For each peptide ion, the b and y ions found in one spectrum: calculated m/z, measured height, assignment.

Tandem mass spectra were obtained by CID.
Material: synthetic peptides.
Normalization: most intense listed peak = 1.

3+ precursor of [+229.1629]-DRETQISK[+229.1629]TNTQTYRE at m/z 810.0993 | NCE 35
- 304.162   0.02 <y(2)>
- 345.197   0.10 <b(1)>
- 430.227   0.02 <b(5)^2>
- 467.225   0.05 <y(3)>
- 501.298   0.05 <b(2)>
- 568.273   0.07 <y(4)>
- 630.341   0.07 <b(3)>
- 685.367   0.03 <y(9)^2>
- 696.331   1.00 <y(5)>
- 708.914   0.19 <b(8)^2>
- 728.883   0.14 <y(10)^2>
- 731.389   0.05 <b(4)>
- 759.438   0.19 <b(9)^2>
- 785.425   0.10 <y(11)^2>
- 797.379   0.05 <y(6)>
- 816.459   0.07 <b(10)^2>
- 849.455   0.07 <y(12)^2>
- 859.447   0.07 <b(5)>
- 866.983   0.05 <b(11)^2>
- 899.978   0.36 <y(13)^2>
- 911.422   0.10 <y(7)>
- 931.013   0.12 <b(12)^2>
- 964.500   0.29 <y(14)^2>
- 972.531   0.14 <b(6)>
- 981.536   0.07 <b(13)^2>
- 1012.469   0.14 <y(8)>
- 1042.550   0.36 <y(15)^2>
- 1059.563   0.03 <b(7)>
- 1063.068   0.19 <b(14)^2>
- 1456.759   0.03 <y(10)>

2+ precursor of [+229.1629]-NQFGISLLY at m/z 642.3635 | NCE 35
- 295.165   0.13 <y(2)>
- 472.272   0.03 <b(2)>
- 495.281   1.00 <y(4)>
- 619.340   0.10 <b(3)>
- 789.446   0.32 <b(5)>
- 876.478   0.06 <b(6)>
- 989.562   0.32 <b(7)>

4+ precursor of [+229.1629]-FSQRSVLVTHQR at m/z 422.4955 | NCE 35
- 175.119   0.06 <y(1)>
- 220.622   0.15 <y(3)^2>
- 271.146   0.13 <y(4)^2>
- 284.840   0.02 <y(7)^3>
- 303.178   0.31 <y(2)>
- 320.680   0.04 <y(5)^2>
- 365.884   0.03 <y(9)^3>
- 374.719   0.07 <b(4)^2>
- 377.239   0.07 <b(1)>
- 408.570   0.10 <y(10)^3>
- 437.581   0.02 <y(11)^3>
- 440.236   0.46 <y(3)>
- 462.268   0.09 <b(10)^3>
- 464.271   0.04 <b(2)>
- 467.769   0.47 <b(6)^2>
- 470.272   0.05 <y(8)^2>
- 504.954   0.08 <b(11)^3>
- 524.311   0.89 <b(7)^2>
- 541.284   0.33 <y(4)>
- 548.323   0.05 <y(9)^2>
- 573.845   1.00 <b(8)^2>
- 592.329   0.01 <b(3)>
- 624.369   0.35 <b(9)^2>
- 640.353   0.05 <y(5)>
- 655.868   0.03 <y(11)^2>

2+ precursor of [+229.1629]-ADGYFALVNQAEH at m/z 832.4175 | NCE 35
- 285.119   0.05 <y(2)>
- 301.207   0.05 <b(1)>
- 356.156   0.09 <y(3)>
- 416.234   0.29 <b(2)>
- 473.256   0.05 <b(3)>
- 484.215   0.13 <y(4)>
- 514.762   0.02 <y(9)^2>
- 598.258   0.31 <y(5)>
- 624.804   0.01 <y(11)^2>
- 636.319   0.22 <b(4)>
- 682.318   0.05 <y(12)^2>
- 697.326   0.20 <y(6)>
- 783.387   0.44 <b(5)>
- 810.410   0.26 <y(7)>
- 854.425   0.55 <b(6)>
- 881.448   0.10 <y(8)>
- 967.509   0.85 <b(7)>
- 1028.516   0.08 <y(9)>
- 1066.577   1.00 <b(8)>
- 1180.620   0.25 <b(9)>
- 1191.579   0.02 <y(10)>
- 1248.601   0.21 <y(11)>
- 1308.679   0.27 <b(10)>
- 1363.628   0.04 <y(12)>
- 1379.716   0.36 <b(11)>
- 1508.758   0.85 <b(12)>

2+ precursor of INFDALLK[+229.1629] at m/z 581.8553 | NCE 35
- 228.134   0.08 <b(2)>
- 375.203   0.07 <b(3)>
- 376.276   1.00 <y(1)>
- 468.292   0.08 <y(6)^2>
- 489.360   0.58 <y(2)>
- 490.230   0.24 <b(4)>
- 525.313   0.06 <y(7)^2>
- 561.267   0.21 <b(5)>
- 602.444   0.26 <y(3)>
- 673.481   0.08 <y(4)>
- 674.351   0.37 <b(6)>
- 787.435   0.40 <b(7)>
- 788.508   0.34 <y(5)>
- 935.576   0.10 <y(6)>

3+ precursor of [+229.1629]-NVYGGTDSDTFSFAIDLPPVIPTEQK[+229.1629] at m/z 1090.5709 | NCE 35
- 376.276   0.04 <y(1)>
- 416.242   0.02 <y(5)^2>
- 443.282   0.05 <b(2)>
- 472.784   0.01 <y(6)^2>
- 504.334   0.02 <y(2)>
- 606.345   0.09 <b(3)>
- 619.371   0.96 <y(9)^2>
- 633.377   0.02 <y(3)>
- 663.366   0.02 <b(4)>
- 675.913   0.04 <y(10)^2>
- 720.388   0.01 <b(5)>
- 733.427   0.03 <y(11)^2>
- 734.425   0.03 <y(4)>
- 789.969   0.01 <y(12)^2>
- 821.435   0.03 <b(6)>
- 831.477   0.46 <y(5)>
- 899.022   0.02 <y(14)^2>
- 936.462   0.04 <b(7)>
- 942.538   0.03 <y(15)^2>
- 944.561   0.09 <y(6)>
- 1023.494   0.03 <b(8)>
- 1043.630   0.03 <y(7)>
- 1066.596   0.05 <y(17)^2>
- 1138.521   0.04 <b(9)>
- 1140.683   0.06 <y(8)>
- 1237.735   1.00 <y(9)>
- 1239.569   0.15 <b(10)>
- 1350.819   0.03 <y(10)>
- 1386.637   0.13 <b(11)>
- 1465.846   0.05 <y(11)>
- 1473.670   0.03 <b(12)>
- 1620.738   0.02 <b(13)>
- 1691.775   0.02 <b(14)>
- 1804.859   0.02 <b(15)>
- 1919.886   0.02 <b(16)>